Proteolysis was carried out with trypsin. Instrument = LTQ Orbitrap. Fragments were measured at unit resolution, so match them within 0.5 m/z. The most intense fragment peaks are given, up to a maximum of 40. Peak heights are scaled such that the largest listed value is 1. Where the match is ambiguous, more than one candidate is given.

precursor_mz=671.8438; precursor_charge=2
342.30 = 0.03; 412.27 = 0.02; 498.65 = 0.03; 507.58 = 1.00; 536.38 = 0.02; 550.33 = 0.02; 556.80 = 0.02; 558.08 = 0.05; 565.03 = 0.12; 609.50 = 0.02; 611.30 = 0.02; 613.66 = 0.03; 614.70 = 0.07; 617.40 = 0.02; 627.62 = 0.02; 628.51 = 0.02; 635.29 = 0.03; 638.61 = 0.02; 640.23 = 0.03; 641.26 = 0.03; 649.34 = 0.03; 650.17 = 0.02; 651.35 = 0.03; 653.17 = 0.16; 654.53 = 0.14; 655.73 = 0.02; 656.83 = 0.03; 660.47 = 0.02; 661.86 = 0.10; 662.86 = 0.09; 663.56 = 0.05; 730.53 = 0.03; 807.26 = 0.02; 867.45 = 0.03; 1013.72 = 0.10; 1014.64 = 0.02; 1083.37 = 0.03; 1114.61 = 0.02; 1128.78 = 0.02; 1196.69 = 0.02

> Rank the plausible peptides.
#1 DVDPGEH[Carbamidomethyl]YIIK, 85%

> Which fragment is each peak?
507.58 = y8^2; 565.03 = y9^2; 1013.72 = y8; 614.70 = y10^2; 730.53 = y5; 536.38 = y4; 1196.69 = b10; 1128.78 = y9; 1014.64 = y8 13C